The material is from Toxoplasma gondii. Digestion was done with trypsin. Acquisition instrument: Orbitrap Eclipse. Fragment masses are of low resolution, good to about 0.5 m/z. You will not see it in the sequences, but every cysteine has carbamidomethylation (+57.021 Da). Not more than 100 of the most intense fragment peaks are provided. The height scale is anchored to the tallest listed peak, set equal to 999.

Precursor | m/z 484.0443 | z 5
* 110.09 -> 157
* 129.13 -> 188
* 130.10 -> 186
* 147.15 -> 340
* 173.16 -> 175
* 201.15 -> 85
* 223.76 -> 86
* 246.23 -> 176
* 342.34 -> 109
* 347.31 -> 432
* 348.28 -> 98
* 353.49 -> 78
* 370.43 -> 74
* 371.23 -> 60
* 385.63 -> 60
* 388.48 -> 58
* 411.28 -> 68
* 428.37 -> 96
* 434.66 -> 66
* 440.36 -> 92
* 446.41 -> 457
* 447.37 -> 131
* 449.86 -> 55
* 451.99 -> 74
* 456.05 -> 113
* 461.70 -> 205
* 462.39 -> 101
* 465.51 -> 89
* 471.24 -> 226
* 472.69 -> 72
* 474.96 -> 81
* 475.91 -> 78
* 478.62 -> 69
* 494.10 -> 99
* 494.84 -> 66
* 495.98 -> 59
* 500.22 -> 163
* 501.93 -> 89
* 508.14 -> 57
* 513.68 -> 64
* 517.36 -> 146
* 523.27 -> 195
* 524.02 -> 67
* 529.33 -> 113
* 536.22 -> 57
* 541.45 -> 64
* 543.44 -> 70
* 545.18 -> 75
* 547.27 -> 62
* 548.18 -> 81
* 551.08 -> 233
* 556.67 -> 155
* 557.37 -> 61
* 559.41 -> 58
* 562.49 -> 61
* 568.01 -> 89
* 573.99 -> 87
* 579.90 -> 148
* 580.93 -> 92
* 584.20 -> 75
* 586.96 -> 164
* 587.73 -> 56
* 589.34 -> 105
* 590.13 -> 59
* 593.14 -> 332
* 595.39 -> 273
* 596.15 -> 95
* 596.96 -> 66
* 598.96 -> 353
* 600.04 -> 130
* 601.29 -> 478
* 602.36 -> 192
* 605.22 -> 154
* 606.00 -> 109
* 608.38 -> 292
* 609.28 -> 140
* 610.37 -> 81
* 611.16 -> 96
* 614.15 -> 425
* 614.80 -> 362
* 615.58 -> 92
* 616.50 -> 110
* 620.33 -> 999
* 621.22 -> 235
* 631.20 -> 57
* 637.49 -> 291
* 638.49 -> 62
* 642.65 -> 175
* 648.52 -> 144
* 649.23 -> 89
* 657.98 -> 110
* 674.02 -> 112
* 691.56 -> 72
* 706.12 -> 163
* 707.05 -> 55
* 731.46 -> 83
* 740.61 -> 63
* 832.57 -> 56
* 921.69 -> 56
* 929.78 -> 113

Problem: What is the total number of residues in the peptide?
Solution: Its length is 22 residues.

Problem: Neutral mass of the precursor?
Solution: 2415.185 Da, i.e. (m/z − 1.00728) × 5.

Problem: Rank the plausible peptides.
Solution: KREEM(+15.99)RPSGEGHSSTDGLVTVK
Match confidence: 99%

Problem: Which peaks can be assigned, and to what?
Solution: 110.09 imm H, 129.13 y1-H2O, 147.15 y1, 246.23 y2, 347.31 y3, 428.37 y4-H2O, 446.41 y4, 447.37 y4 13C, 541.45 y5-H2O, 543.44 b4, 559.41 y5, 601.29 y12^2 or b16^3, 616.50 y6, 620.33 b17^3, 637.49 b11^2, 706.12 b12^2, 731.46 y7, 832.57 y8, 929.78 b17^2